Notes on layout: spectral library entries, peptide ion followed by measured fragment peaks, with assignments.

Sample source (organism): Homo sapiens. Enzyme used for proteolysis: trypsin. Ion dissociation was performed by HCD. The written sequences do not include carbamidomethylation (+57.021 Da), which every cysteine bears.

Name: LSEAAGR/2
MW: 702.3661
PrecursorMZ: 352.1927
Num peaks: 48
112.089 1 immonium R-NH3
115.088 2
116.072 1
125.109 8
128.108 3
155.083 3
155.119 9
156.104 1
157.110 1 y1-H2O
158.094 8 y1-NH3
171.078 2
172.109 3
173.130 35 a2
175.120 13 y1
183.078 2 EA-H2O internal
183.114 9 b2-H2O
189.088 4 SE-CO internal
198.089 2
199.073 5 SE-H2O internal
201.089 2 EA internal
201.125 18 b2
215.116 7 y2-NH3
217.084 7 SE internal
226.120 2
227.068 2
232.142 13 y2
254.115 2
268.142 1
270.111 2 SEA-H2O internal
286.153 8 y3-NH3
288.121 7 SEA internal
298.106 2
303.180 23 y3
312.158 4 b3-H2O
339.180 3
357.192 3 y4-NH3
359.159 1 SEAA internal
374.217 70 y4
485.250 20 y5-H2O
503.261 90 y5
536.261 1
554.273 2
555.262 1
572.283 11 y6-H2O
573.279 5
582.271 1
590.294 100 y6
600.278 11
Confidence: secure, 99%

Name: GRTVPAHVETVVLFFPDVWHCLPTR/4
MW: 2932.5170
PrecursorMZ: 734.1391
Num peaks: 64
213.087 19 PD internal
213.160 27 VL internal
233.165 7 LF-CO internal
235.093 7
261.159 7 LF internal
267.149 8
312.155 17 PDV internal
319.161 12
345.275 62
346.204 44
356.193 7 y3-NH3
360.199 83 b7++
373.221 22 y3
380.291 62
391.147 16
392.199 17 y6++
409.735 35 b8++
410.231 11
414.245 7 b4
429.235 7 VETV internal
432.244 6
474.256 36 b9++
485.240 7 y7++
486.305 17 y4
503.270 6
515.775 64 b10-H2O++
524.781 42 b10++
534.773 8 y8++
535.273 10 y8++ isotope
554.343 14 a6
560.319 10
563.318 8
565.310 43 b6-NH3
574.316 27 b11++
578.305 10
582.336 75 b6
623.849 57 b12++
636.335 9
640.815 43 y10++
646.334 50 y5
671.382 6 b13-H2O++
680.394 28 b13++
714.344 22 y11++
719.393 35 b7
737.385 18
753.926 14 b14++
783.392 54 y6
787.884 15 y12++
827.455 8 b15++
844.425 11 y13++
850.462 8
893.963 10 y14++
947.504 9 b9
964.512 24
969.474 42 y7
1068.539 21 y8
1077.589 15
1183.568 17 y9
1205.648 9
1280.621 100 y10
1427.691 29 y11
1574.763 20 y12
1687.847 8 y13
1688.849 10 y13 isotope
Confidence: secure, 99%

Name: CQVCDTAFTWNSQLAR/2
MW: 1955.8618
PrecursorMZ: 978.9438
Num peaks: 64
101.072 5 immonium Q
110.072 8
120.081 9 immonium F
129.066 5
133.043 20 a1
136.076 5
175.119 29 y1
178.064 35
181.061 7
183.801 5
187.393 5
198.088 11
212.006 43
212.019 15
212.028 9
212.037 13
212.104 6
240.098 9
246.157 7 y2
271.083 5 b2-H2O
289.097 100 b2
289.161 7
300.194 5
320.172 5
338.868 5
339.762 5
359.239 6 y3
371.138 6 b3-NH3
377.114 7 CDT internal
382.409 5
388.165 66 b3
454.418 5
457.188 6
466.117 5
521.513 6
562.268 5
574.331 10 y5
635.532 5
663.223 6 b5
688.372 28 y6
735.898 5
812.369 20
835.304 6 b7
865.636 7
874.454 44 y7
961.422 6
969.930 22 p-H2O++
971.405 7
975.501 73 y8
1000.446 6
1020.489 9
1029.488 8
1060.488 7
1069.464 10
1107.517 21
1122.569 75 y9
1193.599 51 y10
1294.649 28 y11
1320.626 7
1409.685 46 y12
1410.670 23
1569.711 66 y13
1668.777 45 y14
1756.723 8
Confidence: secure, 99%

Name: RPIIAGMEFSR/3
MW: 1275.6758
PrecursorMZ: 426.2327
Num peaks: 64
110.072 10
112.088 5 immonium R-NH3
113.071 35
120.081 69 immonium F
120.088 4
129.066 4 AG internal
129.103 18
130.061 4
130.087 6
136.076 7
143.118 3
147.076 4
147.113 8
157.108 8 y1-H2O
158.092 13 y1-NH3
159.092 4
161.075 8
173.129 35
175.119 49 y1
176.107 9
183.113 4
183.149 8
185.166 4
197.128 6
199.181 6
201.124 6
210.089 4
221.128 9
231.113 26
233.164 5
240.135 4
244.128 5
245.125 10 y2-NH3
249.123 5
254.163 6 b2
259.208 4
261.092 4 ME internal
262.151 46 y2
306.924 4
321.240 5
339.248 5 a3
346.143 5
349.235 9 b3-H2O
367.245 62 b3
392.192 8 y3-NH3
407.230 6
409.221 100 y3
440.284 9
452.335 47 a4
480.329 75 b4
504.285 20
520.253 27 y4-H2O
523.370 8 a5
538.262 86 y4
551.368 17 b5
580.396 9 a6
585.374 6
608.388 93 b6
651.331 6
669.305 21 y5
711.432 7 a7
726.324 42 y6
739.432 13 b7
797.356 9 y7
Confidence: secure, 99%

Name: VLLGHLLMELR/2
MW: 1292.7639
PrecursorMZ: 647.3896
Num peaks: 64
110.071 9 immonium H
120.081 4
129.102 4
158.092 4 y1-NH3
164.118 3
166.061 3
167.092 4 GH-CO internal
169.062 3
175.105 3
175.119 26 y1
185.164 58 a2
187.071 5
195.087 17 GH internal
199.179 7
213.158 49 b2
215.366 4
218.184 3
237.523 3
251.149 5 HL internal
271.177 3 y2-NH3
277.140 7
284.006 4
284.193 5
288.202 54 y2
300.154 6
306.989 6
308.169 30 LGH internal
315.041 4
321.166 4
367.233 5
392.991 8
393.258 6
405.475 4
417.244 6 y3
421.254 16 LLGH internal
454.668 4
456.259 38 y7++
467.251 9
484.767 42 y8++
492.328 8 a5
520.321 20 b5
534.340 6
541.310 77 y9++
548.285 38 y4
582.189 7
585.369 5
597.848 28 y10++
633.399 27 b6
661.369 73 y5
746.492 6 b7
768.261 34
774.449 92 y6
776.449 6
795.419 5
796.417 5
881.339 36
911.510 39 y7
968.529 100 y8
994.417 9
1006.578 5 b9
1075.365 5
1081.610 60 y9
1107.491 5
1191.346 6
Confidence: secure, 99%